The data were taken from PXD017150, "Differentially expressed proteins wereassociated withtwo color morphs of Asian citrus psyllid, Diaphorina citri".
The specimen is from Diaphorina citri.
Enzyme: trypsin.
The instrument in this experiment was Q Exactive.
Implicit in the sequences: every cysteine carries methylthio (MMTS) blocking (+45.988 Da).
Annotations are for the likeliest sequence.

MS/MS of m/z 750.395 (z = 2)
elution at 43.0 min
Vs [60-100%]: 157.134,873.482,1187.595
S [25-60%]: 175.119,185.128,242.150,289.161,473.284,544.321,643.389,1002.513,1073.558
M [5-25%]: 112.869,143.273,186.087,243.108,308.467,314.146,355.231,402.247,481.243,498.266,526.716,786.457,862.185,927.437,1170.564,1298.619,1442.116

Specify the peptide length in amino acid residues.
14 residues.

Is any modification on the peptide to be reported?
Yes, it has methylation on E8.

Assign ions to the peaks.
175.119 y1, 289.161 y2, 402.247 y3, 473.284 y4, 544.321 y5, 643.389 y6, 786.457 y7, 873.482 y8, 1002.513 y9, 1073.558 y10, 1187.595 y11, 185.128 b2, 498.266 b5, 1170.564 y11-17, 1298.619 y12-17, 481.243 b5-17, 157.134 a2, 186.087 int(NA), 242.150 int(LQ), 243.108 int(QN), 314.146 int(QNA)

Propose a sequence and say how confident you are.
ALQNAESE(me)VAALNR
Estimated confidence: 0.90
Alternatives: none in contention

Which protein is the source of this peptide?
Tropomyosin isoform X4 (LOC103506877, A0A3Q0IN50), residues 77 to 90.

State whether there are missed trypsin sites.
None were missed.